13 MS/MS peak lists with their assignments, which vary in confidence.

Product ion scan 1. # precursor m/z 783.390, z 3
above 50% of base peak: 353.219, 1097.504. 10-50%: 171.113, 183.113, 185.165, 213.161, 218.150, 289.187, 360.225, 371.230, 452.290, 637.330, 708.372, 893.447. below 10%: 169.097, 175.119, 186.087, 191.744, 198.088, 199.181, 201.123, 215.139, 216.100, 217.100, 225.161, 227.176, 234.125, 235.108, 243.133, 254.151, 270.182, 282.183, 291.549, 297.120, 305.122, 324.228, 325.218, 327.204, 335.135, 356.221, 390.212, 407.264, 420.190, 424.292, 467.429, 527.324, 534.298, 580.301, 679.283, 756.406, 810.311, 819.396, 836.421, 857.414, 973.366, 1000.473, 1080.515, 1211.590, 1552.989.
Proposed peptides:
* VLNTTSTSGIYGNFGQANYAAAK | 0.90
Theoretical neutral mass: 2347.1444 Da
Matched intensity: 31%
Measured neutral mass: 2347.148 Da
Order not shown by the fragments: V1-L2, T4-Y11, G12-F14, N18-Y19, A22-K23
Annotation:
893.447	y9
185.165	a2
213.161	b2
708.372	y7
289.187	y3
637.330	y6
218.150	y2
360.225	y4
335.135	int(YGN)
201.123	y2-NH3
327.204	b3
1211.590	y12
420.190	int(ANYA)
836.421	y8
819.396	y8-NH3

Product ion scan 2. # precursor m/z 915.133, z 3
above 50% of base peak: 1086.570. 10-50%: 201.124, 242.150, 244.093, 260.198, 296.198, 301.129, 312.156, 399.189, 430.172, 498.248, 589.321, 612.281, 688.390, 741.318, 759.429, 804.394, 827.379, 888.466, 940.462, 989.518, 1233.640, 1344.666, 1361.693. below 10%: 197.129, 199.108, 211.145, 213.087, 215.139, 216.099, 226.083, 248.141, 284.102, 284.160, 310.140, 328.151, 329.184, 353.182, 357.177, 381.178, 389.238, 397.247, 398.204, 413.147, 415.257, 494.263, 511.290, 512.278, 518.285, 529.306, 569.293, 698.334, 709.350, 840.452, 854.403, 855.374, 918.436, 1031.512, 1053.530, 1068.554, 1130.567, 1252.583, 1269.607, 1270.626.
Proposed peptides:
* LSITNPDVWNEIQFPTEAVAEELK | 0.99
Theoretical neutral mass: 2742.3752 Da
Matched intensity: 75%
Measured neutral mass: 2742.377 Da
Order not shown by the fragments: L1-S2, I3-T4, P6-V8, W9-E11, L23-K24
Annotation:
1086.570	y10
1233.640	y11
589.321	y5
741.318	int(PDVWNE)
759.429	y7
312.156	int(PDV)
1344.666	y12-NH3
399.189	int(PTEA)
989.518	y9
430.172	int(WNE)
296.198	b3-H2O
688.390	y6
301.129	int(WN)
244.093	int(NE)
888.466	y8
1361.693	y12
260.198	y2
242.150	int(IQ)
201.124	b2
612.281	int(PDVWN)
511.290	b5-H2O
529.306	b5
518.285	y4
216.099	int(TN)
213.087	int(PD)
199.108	int(PT)
415.257	b4
328.151	int(PTE)
397.247	b4-H2O
226.083	int(NE-H2O)
1269.607	b11
310.140	int(PTE-H2O)
215.139	int(IT)
357.177	int(NEI)
197.129	int(IT-H2O)
1068.554	y10-H2O
840.452	b8
329.184	int(ITN)
1252.583	b11-NH3
512.278	b5-NH3
389.238	y3
569.293	int(PTEAVA)

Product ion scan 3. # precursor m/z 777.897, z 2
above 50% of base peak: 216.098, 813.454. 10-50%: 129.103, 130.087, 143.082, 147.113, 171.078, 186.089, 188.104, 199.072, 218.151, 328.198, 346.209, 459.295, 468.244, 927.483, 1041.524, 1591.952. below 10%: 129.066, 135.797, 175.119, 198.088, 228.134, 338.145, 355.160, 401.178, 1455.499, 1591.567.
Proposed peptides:
* NTANLNNPQEIQAK | 0.99
Theoretical neutral mass: 1553.7798 Da
Matched intensity: 83%
Measured neutral mass: 1553.779 Da
Order not shown by the fragments: N1-T2, A3-N4, P8-E10
Annotation:
216.098	b2
813.454	y7
129.103	y1-H2O
218.151	y2
459.295	y4
188.104	a2
147.113	y1
328.198	y3-H2O
927.483	y8
346.209	y3
130.087	y1-NH3
186.089	int(AN)
199.072	b2-NH3
1041.524	y9
468.244	int(PQEI)
355.160	int(PQE)
401.178	b4
198.088	b2-H2O
228.134	int(NL)

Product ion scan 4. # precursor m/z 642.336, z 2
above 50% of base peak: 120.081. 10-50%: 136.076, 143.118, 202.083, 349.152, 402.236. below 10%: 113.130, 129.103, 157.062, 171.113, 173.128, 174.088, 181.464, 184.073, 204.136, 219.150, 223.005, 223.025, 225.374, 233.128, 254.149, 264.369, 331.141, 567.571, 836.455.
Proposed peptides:
* NSFVASLYPTGK | 0.90
Theoretical neutral mass: 1282.6558 Da
Matched intensity: 79%
Measured neutral mass: 1282.657 Da
Order not shown by the fragments: N1-S2, A5-Y8, P9-T10, G11-K12
Annotation:
120.081	immonium F
402.236	y4
349.152	b3
136.076	immonium Y
143.118	int(VA-CO)
202.083	b2
204.136	y2
129.103	y1-H2O
836.455	y8
174.088	a2
171.113	int(VA)
184.073	b2-H2O
331.141	b3-H2O

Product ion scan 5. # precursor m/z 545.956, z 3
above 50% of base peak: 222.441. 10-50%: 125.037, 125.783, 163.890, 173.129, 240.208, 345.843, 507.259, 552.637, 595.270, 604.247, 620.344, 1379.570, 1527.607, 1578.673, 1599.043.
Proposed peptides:
* DVHHDLVTVLGMTAK | 0.60
* anything else | 0.40
Measured neutral mass: 1634.846 Da
Annotation:
507.259	y5
620.344	y6
604.247	b5

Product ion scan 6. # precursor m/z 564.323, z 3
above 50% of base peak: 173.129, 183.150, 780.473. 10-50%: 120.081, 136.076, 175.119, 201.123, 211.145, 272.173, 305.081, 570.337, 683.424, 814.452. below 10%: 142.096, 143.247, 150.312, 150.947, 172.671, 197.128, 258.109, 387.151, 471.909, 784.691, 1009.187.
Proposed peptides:
* IQELAEQVPIGQIPR | 0.90
Theoretical neutral mass: 1689.9414 Da
Matched intensity: 37%
Measured neutral mass: 1689.947 Da
Order not shown by the fragments: I1-V8, G11-I13
Annotation:
780.473	y7
570.337	y5
683.424	y6
175.119	y1
272.173	y2

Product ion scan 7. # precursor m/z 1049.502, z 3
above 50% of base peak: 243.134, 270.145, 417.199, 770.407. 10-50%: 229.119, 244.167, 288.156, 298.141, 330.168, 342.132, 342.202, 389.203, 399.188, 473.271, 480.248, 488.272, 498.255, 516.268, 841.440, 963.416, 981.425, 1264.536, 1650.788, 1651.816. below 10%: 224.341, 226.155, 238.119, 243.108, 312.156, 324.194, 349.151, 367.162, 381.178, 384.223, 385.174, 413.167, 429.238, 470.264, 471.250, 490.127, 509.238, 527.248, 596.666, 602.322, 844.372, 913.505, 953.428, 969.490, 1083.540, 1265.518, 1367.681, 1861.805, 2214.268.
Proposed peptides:
* SSLEVPDEAGSSLSHPADGNLNGAAPAEAGTPK | 0.90
Theoretical neutral mass: 3145.4800 Da
Matched intensity: 82%
Measured neutral mass: 3145.484 Da
Order not shown by the fragments: S1-L3, P6-H15, P16-D18, G19-L21, G23-A24, P26-A27, A29-T31, P32-K33
Annotation:
417.199	b4
270.145	b3-H2O
243.134	int(LE)
770.407	y8
244.167	y2
399.188	b4-H2O
288.156	b3
516.268	b5
342.202	int(LEV)
389.203	a4
498.255	b5-H2O
473.271	y5
841.440	y9
298.141	int(PAE)
1650.788	y18
342.132	int(PDE)
229.119	int(EV)
330.168	int(SLE)
488.272	a5
384.223	y4-H2O
969.490	y11
1083.540	y12
1367.681	y15
413.167	int(PDEA)
527.248	int(PAEAGT)
312.156	int(VPD)
226.155	y2-H2O
602.322	y6
243.108	int(NGA)
324.194	int(LEV-H2O)

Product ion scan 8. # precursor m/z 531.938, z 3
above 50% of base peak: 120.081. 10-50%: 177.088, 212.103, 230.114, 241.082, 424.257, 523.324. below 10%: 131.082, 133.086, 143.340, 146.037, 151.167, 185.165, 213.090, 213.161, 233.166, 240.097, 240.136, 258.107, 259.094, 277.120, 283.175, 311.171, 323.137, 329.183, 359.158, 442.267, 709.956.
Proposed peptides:
* AGTVLVLFEETQESA | 0.90
Theoretical neutral mass: 1592.7934 Da
Matched intensity: 86%
Measured neutral mass: 1592.792 Da
Order not shown by the fragments: A1-T3, V6-E13, S14-A15
Annotation:
120.081	immonium F
177.088	y2
230.114	b3
212.103	b3-H2O
241.082	int(EE-H2O)
523.324	b6-H2O
424.257	b5-H2O
311.171	b4-H2O
213.161	int(VL)
185.165	int(VL-CO)
442.267	b5
258.107	int(QE)
240.097	int(QE-H2O)
329.183	b4
359.158	int(ETQ)
277.120	int(FE)
259.094	int(EE)

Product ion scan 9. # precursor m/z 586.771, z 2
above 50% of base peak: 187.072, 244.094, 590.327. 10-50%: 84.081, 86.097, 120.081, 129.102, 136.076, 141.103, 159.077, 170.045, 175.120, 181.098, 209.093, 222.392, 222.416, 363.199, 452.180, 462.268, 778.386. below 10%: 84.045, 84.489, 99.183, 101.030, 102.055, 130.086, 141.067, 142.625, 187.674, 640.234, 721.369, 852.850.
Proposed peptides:
* [Gln->pyro-Glu]-QPGEGMGAVTSR | 0.99
Theoretical neutral mass: 1171.5292 Da
Matched intensity: 70%
Measured neutral mass: 1171.527 Da
Order not shown by the fragments: Q1-P2, G3-E4, T10-S11
Annotation:
590.327	y6
187.072	int(GE)
244.094	int(GEG)
209.093	b2
778.386	y8
363.199	y3
175.120	y1
462.268	y4
452.180	b5
181.098	a2
159.077	int(GE-CO)
721.369	y7
640.234	b7
102.055	immonium E
84.045	a1

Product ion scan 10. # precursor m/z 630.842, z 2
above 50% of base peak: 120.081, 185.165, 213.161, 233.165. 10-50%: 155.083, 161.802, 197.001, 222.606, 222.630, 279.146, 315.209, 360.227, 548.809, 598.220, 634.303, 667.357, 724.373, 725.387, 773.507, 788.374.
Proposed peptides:
* IVFIGPPGSAM[Oxidation]R | 0.90
Theoretical neutral mass: 1259.6696 Da
Matched intensity: 68%
Measured neutral mass: 1259.669 Da
Order not shown by the fragments: I1-V2, G5-P6, P7-R12
Annotation:
213.161	b2
120.081	immonium F
185.165	a2
724.373	y8-CH4SO
360.227	b3
788.374	y8
667.357	y7-CH4SO
155.083	int(GP)
634.303	y6

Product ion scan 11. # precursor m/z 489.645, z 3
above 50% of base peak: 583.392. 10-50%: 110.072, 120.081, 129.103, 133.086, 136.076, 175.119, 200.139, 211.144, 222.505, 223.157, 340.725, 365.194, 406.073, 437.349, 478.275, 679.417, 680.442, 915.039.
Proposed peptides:
* INHLPLVPPIVVR | 0.90
Theoretical neutral mass: 1465.9133 Da
Matched intensity: 61%
Measured neutral mass: 1465.913 Da
Order not shown by the fragments: I1-H3, P5-V7, P9-V12
Annotation:
583.392	y5
365.194	b3
680.442	y6
478.275	b4
175.119	y1
110.072	immonium H
211.144	int(LP)
200.139	a2
340.725	y6²⁺

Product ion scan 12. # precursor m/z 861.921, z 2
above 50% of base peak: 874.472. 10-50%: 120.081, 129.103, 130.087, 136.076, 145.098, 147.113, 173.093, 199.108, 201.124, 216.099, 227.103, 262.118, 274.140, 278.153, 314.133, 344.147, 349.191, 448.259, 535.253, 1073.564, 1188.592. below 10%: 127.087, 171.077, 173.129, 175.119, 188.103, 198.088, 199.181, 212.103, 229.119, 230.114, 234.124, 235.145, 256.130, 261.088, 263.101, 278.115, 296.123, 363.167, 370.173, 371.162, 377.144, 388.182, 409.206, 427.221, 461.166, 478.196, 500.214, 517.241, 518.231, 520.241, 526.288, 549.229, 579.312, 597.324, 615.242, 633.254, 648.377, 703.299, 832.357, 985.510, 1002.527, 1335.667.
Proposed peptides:
* TATNFDAQPESIVAMK | 0.99
Theoretical neutral mass: 1721.8294 Da
Matched intensity: 85%
Measured neutral mass: 1721.827 Da
Order not shown by the fragments: T1-A2, P9-E10, S11-I12
Annotation:
874.472	y8
173.093	b2
216.099	int(TN)
145.098	a2
349.191	y3
448.259	y4
1188.592	y11
147.113	y1
227.103	int(PE)
1073.564	y10
129.103	y1-H2O
278.153	y2
314.133	int(PES)
120.081	immonium F
274.140	b3
262.118	int(NF)
130.087	y1-NH3
199.108	int(PE-CO)
535.253	b5
201.124	int(SI)
648.377	y6
234.124	int(NF-CO)
388.182	b4
597.324	int(PESIVA)
256.130	b3-H2O
198.088	int(TN-H2O)
526.288	int(PESIV)
1335.667	y12
1002.527	y9
427.221	int(PESI)
985.510	y9-NH3
370.173	b4-H2O
377.144	int(NFD)
518.231	b5-NH3
478.196	int(TNFD)
296.123	int(PES-H2O)
703.299	b7-H2O
263.101	int(FD)
363.167	int(TNF)
371.162	b4-NH3
633.254	b6-NH3
173.129	int(SI-CO)
188.103	int(TN-CO)
517.241	b5-H2O
832.357	b8-NH3

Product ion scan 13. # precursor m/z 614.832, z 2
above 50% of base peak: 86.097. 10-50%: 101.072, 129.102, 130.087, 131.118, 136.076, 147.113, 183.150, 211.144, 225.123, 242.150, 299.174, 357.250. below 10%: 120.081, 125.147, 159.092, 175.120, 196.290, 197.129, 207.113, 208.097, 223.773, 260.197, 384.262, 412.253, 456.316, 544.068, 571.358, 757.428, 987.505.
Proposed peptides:
* LQTEWDVPLK | 0.99
Theoretical neutral mass: 1227.6499 Da
Matched intensity: 74%
Measured neutral mass: 1227.649 Da
Order not shown by the fragments: L1-Q2, T3-E4, W5-D6
Annotation:
86.097	immonium L/I
357.250	y3
242.150	b2
183.150	int(PL-CO)
147.113	y1
225.123	b2-NH3
129.102	y1-H2O
130.087	y1-NH3
211.144	int(PL)
101.072	immonium Q
987.505	y8
197.129	int(VP)
159.092	immonium W
456.316	y4
757.428	y6
260.197	y2

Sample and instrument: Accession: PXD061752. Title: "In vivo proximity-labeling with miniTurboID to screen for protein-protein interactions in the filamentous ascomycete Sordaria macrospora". Species: Sordaria macrospora. The digestion used trypsin. MS instrument: Q Exactive HF. Peaks come from MaxQuant's processed lists, in which most multiply charged fragments are given as 1+.